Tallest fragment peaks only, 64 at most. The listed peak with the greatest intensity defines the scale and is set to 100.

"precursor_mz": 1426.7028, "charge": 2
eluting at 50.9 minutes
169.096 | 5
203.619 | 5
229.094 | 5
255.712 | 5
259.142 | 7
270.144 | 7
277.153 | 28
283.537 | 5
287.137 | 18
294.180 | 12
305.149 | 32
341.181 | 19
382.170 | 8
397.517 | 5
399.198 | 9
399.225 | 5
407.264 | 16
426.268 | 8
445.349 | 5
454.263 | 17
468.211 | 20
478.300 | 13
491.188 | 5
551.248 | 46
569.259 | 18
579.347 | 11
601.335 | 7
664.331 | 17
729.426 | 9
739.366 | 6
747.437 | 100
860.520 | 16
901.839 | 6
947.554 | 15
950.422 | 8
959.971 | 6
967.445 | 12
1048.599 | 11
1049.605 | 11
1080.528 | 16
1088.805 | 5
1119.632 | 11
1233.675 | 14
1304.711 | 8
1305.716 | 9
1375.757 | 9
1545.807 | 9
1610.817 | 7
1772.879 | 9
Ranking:
1) [+42.0106]-VYYTIGNNIYSM[+15.9949]AANATSLPATALFK (confidence 0.90)
Theoretical neutral mass: 2851.4102 Da
Bonds covered: 18 of 25
Source protein: Hypothetical lipoprotein (Fjoh_0092, A5FNU6)
Explained peaks: 294.180 [y2], 407.264 [y3], 478.300 [y4], 579.347 [y5], 747.437 [y7], 860.520 [y8], 947.554 [y9], 1048.599 [y10], 1119.632 [y11], 1233.675 [y12], 1304.711 [y13], 1375.757 [y14], 1772.879 [y17], 305.149 [b2], 468.211 [b3], 569.259 [b4], 739.366 [b6], 967.445 [b8], 1080.528 [b9], 729.426 [y7-18], 287.137 [b2-18], 551.248 [b4-18], 664.331 [b5-18], 950.422 [b8-17], 277.153 [a2], 169.096 [internal PA], 229.094 [internal NN], 270.144 [internal PAT], 341.181 [internal PATA], 399.198 [internal IGNN], 399.225 [internal TSLP], 454.263 [internal PATAL], 601.335 [internal PATALF], 1049.605 [y10 13C], 1305.716 [y13 13C]

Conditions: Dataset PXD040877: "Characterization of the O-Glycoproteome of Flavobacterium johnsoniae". The biological material was derived from Flavobacterium johnsoniae UW101. Peptides were generated by digestion with trypsin. Instrument of acquisition: Orbitrap Fusion Lumos.